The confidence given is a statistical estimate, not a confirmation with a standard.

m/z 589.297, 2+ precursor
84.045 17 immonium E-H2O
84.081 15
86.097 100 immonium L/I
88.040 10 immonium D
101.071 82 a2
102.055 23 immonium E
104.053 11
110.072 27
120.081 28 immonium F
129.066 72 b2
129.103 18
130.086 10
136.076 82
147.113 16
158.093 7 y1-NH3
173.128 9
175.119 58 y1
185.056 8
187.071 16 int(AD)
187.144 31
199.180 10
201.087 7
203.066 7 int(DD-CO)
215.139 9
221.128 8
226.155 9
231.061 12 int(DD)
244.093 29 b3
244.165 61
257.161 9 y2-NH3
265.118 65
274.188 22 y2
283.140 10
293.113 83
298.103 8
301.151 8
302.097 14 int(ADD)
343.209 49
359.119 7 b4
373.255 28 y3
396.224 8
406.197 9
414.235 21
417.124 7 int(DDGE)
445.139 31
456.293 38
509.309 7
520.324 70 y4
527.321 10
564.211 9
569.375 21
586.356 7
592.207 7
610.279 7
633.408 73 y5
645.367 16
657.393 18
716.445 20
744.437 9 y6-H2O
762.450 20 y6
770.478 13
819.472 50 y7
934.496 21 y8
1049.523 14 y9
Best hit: GADDGELFVVR
Posterior probability: 99%
Modifications: none | Chemical formula: C51H80N14O18 | Calculated mass: 1176.5775 Da | Share of listed intensity explained: 50% | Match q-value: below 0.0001 | Protein: 2'-deoxynucleoside 5'-phosphate N-hydrolase 1 (DNPH1, A0A8P4K0T0) | Protein's organism: Dicentrarchus labrax | Measured neutral mass: 1176.579 Da | Order not shown by the fragments: G1-A2
Likely interfering peptide: YEILAASAIPK, 2+, precursor 588.34. Ions: y1 147.113, y2 244.165, b2 293.113, b3 406.197, y6 586.356, y7 657.393, y8 770.478

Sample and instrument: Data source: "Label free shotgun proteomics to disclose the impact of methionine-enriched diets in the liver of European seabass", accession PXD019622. organism=Dicentrarchus labrax. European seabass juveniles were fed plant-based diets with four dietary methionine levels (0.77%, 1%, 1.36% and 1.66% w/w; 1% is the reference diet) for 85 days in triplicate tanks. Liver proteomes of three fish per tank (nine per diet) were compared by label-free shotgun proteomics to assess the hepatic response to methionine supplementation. Recorded for this sample: material: liver; time: 85 days of feeding. Digestion was done with trypsin. Spectra from Q Exactive.